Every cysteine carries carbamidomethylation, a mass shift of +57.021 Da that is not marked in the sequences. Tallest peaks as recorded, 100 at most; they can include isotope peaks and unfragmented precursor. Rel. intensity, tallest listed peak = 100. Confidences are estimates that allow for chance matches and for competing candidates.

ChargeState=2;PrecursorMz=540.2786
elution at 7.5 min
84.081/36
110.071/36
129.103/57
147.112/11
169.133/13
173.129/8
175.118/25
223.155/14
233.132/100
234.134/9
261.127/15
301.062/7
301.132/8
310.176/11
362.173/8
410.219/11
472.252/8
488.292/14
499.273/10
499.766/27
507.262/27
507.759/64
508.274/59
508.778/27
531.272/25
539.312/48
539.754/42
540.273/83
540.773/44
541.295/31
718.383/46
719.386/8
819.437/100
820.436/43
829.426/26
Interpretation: M[+15.9949]ITTEQGKR
Assignment confidence: 98%
Share of listed intensity explained: 40% | Bonds covered: 4 of 8 | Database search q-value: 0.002 | Protein: Rheb (100113870, A0A7M7LTR9) | Residues: 127-135 | Organism: Nasonia vitripennis
Marked peaks:
m/z 819.437: y7
m/z 233.132: a2
m/z 718.383: y6
m/z 820.436: y7+i
m/z 84.081: K-17 immonium
m/z 175.118: y1
m/z 531.272: precursor-18(2+)
m/z 261.127: b2
m/z 488.292: y4
m/z 410.219: y7(2+)
m/z 234.134: a2+i
m/z 362.173: b3
m/z 719.386: y6+i

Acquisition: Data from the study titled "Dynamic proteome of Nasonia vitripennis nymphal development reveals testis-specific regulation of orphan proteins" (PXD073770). The sample analysed here came from Nasonia vitripennis. Digestion protease: trypsin. Note that the instrument was Q Exactive HF.